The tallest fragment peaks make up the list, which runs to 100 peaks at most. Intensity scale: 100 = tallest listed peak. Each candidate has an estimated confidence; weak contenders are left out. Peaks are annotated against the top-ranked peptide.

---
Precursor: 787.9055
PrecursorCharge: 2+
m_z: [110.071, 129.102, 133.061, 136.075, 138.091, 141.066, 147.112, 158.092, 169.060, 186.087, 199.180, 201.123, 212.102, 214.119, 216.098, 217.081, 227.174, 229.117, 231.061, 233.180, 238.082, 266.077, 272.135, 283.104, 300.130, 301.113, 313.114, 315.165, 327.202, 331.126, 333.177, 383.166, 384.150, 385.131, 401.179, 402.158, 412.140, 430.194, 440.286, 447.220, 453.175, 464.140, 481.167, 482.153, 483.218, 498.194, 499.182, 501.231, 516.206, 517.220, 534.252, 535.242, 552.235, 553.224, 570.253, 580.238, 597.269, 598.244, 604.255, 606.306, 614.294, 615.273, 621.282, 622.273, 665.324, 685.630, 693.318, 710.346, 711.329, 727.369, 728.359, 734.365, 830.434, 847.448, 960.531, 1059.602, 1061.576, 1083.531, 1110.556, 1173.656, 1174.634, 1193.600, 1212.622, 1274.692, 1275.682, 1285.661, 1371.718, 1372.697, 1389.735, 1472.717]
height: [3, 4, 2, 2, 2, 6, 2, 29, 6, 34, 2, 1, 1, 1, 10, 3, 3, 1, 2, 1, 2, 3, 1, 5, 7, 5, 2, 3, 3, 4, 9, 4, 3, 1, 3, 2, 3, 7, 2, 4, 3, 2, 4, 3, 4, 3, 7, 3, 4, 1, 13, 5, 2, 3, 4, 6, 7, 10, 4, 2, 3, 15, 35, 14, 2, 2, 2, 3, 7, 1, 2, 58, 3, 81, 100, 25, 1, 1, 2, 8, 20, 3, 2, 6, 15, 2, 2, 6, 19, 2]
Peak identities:
129.102 → y1-H2O
147.112 → y1
158.092 → a2
169.060 → b2-NH3
186.087 → b2
199.180 → int(II-CO)
201.123 → int(LS)
216.098 → int(NT)
217.081 → int(TN[+0.9840])
227.174 → int(II)
272.135 → a3
283.104 → b3-NH3
300.130 → b3
301.113 → int(NGE)
313.114 → int(NTN[+0.9840]-H2O)
315.165 → y3-H2O
331.126 → int(NTN[+0.9840])
333.177 → y3
383.166 → b4-H2O
384.150 → b4-NH3
401.179 → b4
430.194 → y4-NH3
447.220 → y4
498.194 → b5-H2O
499.182 → b5-NH3
516.206 → b5
517.220 → y5-NH3
534.252 → y5
597.269 → b6-H2O
598.244 → b6-NH3
604.255 → y6-NH3
615.273 → b6
621.282 → y6
710.346 → b7-H2O
711.329 → b7-NH3
728.359 → b7
734.365 → y7
830.434 → y8-NH3
847.448 → y8
960.531 → y9
1059.602 → y10
1174.634 → y11
1275.682 → y12
1371.718 → y13-H2O
1372.697 → y13-NH3
1389.735 → y13
Best match: NANTN[+0.9840]VIILSSNGEK, 98%
Modified residues: deamidation on N5 | Formula: C65H111N19O26 | Monoisotopic mass: 1573.7948 Da | Precursor mass error: +1.1 ppm | Matched intensity: 82% | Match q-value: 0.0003 | Neutral mass: 1573.796 Da

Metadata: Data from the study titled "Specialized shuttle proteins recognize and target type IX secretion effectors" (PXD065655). Biological source: Flavobacterium johnsoniae. The protein sample was treated with trypsin for digestion. Measured on Q Exactive Plus. Fragment peaks have been charge-reduced to 1+ wherever their charge could be determined.